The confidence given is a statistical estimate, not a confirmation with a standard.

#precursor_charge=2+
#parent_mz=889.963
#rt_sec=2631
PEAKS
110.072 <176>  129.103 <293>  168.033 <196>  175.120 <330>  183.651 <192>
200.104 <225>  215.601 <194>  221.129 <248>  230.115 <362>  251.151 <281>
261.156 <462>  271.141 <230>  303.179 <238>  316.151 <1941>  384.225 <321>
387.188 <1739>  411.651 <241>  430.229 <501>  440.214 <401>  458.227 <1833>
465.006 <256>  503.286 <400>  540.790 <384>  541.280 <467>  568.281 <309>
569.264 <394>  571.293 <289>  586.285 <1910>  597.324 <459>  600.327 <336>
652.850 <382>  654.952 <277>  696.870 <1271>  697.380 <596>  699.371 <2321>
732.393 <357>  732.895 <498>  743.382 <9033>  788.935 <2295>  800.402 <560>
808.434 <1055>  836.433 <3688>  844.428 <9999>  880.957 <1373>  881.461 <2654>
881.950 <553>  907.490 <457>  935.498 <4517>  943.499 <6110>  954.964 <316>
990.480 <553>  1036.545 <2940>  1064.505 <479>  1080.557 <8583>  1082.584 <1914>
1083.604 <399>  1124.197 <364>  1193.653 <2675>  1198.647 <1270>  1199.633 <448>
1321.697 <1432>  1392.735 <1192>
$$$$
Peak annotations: 110.072 -> immonium H, 175.120 -> y1, 200.104 -> int(AQ), 251.151 -> int(LH), 271.141 -> int(AAQ), 303.179 -> y2, 316.151 -> b3, 384.225 -> int(LAAQ), 387.188 -> b4, 430.229 -> a5, 440.214 -> b5-H2O, 458.227 -> b5, 568.281 -> b6-H2O, 569.264 -> b6-NH3, 571.293 -> y5-H2O, 586.285 -> b6, 597.324 -> y11²⁺, 696.870 -> y13²⁺, 699.371 -> b7, 732.393 -> y14²⁺, 732.895 -> y14²⁺ iso1, 743.382 -> y7, 788.935 -> y15²⁺, 808.434 -> a8, 836.433 -> b8, 844.428 -> y8, 880.957 -> prec-H2O²⁺, 881.461 -> prec-NH3²⁺, 935.498 -> b9, 943.499 -> y9, 1036.545 -> b10, 1080.557 -> y10, 1193.653 -> y11, 1321.697 -> y12, 1392.735 -> y13
Candidate sequences:
1. SDLAAQLHVTPGSAQQR (almost certain)
PTMs: none; Molecular formula: C74H123N25O26; Theoretical neutral mass: 1777.9071 Da; Bond coverage: 11 of 16; Observed mass: 1777.911 Da; Stretches of unproven order: S1-D2, P11-Q15

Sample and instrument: The sample was obtained from Homo sapiens. The fragmentation method was HCD.